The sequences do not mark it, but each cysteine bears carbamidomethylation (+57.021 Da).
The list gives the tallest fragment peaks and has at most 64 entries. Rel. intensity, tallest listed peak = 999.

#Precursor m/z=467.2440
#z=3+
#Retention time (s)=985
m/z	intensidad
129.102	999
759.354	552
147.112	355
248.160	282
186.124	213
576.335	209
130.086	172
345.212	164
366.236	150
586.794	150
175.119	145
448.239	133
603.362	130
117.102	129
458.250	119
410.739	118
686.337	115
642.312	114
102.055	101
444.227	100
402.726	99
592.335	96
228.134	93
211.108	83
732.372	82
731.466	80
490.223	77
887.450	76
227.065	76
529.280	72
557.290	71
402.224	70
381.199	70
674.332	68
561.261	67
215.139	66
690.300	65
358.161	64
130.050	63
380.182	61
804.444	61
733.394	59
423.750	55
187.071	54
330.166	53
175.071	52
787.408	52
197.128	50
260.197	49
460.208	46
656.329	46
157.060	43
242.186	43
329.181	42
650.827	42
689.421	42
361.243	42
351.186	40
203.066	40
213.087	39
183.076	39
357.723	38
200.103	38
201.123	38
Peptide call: VQDAVKPCNVNR (confidence 99%)
Chemical formula: C57H98N20O19S
Theoretical neutral mass: 1398.7038 Da
Error: +4.6 ppm
Backbone bonds with an ion: 6 of 11
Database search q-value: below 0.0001
Source protein: MICOS complex subunit MIC19 (100116843, A0A7M7LUA7)
Organism: Nasonia vitripennis
Observed mass: 1398.710 Da
Peak assignments:
175.119: y1 +R
759.354: y6
380.182: y6(2+)
887.450: y7 +K
444.227: y7(2+)
529.280: y9(2+) +AV
586.794: y10(2+) +D
650.827: y11(2+) +Q
228.134: b2 +VQ
642.312: y11-NH3(2+)
211.108: b2-NH3

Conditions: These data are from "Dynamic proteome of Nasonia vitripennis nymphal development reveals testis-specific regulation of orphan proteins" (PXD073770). The sample originates from Nasonia vitripennis. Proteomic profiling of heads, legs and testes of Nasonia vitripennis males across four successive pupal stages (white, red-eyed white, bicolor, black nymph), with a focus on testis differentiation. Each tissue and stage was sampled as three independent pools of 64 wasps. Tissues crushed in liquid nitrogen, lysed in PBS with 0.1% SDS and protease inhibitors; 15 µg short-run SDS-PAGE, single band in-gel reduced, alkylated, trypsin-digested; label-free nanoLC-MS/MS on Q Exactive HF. Protease used: trypsin. Spectra from Q Exactive HF.